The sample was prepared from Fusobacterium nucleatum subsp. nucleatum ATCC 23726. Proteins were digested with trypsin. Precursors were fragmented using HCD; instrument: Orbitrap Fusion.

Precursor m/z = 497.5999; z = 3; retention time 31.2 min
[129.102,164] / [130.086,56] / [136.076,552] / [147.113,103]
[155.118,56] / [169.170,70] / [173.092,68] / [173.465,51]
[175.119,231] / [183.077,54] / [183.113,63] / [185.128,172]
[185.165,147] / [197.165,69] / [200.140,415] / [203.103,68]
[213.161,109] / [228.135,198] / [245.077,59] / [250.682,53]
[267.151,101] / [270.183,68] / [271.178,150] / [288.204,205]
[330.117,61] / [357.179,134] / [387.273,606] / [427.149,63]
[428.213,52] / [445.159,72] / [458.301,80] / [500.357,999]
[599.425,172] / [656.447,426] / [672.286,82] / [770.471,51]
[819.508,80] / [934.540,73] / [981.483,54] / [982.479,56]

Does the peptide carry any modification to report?
No, nothing to report.

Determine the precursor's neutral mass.
That works out to 1489.778 Da: (m/z − 1.00728) × 3.

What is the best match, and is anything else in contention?
  NIEAEDYGVIVIR (99%)

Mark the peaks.
  136.076 immonium Y
  175.119 y1
  185.165 VI-CO internal
  200.140 a2
  213.161 VI internal
  228.135 b2
  245.077 ED internal
  250.682 y4^2
  270.183 GVI internal
  271.178 y2-NH3
  288.204 y2
  357.179 b3
  387.273 y3
  428.213 b4
  445.159 EAED internal
  500.357 y4
  599.425 y5
  656.447 y6
  672.286 b6
  819.508 y7
  934.540 y8

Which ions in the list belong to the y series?
y1, y2, y3, y4, y5, y6, y7 and y8.

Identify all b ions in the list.
b2, b3, b4 and b6.

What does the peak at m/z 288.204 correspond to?
Ion: y2. m/z: 288.204. Corresponds to the last 2 residues (IR), charge 1+.

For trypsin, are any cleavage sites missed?
The peptide contains none.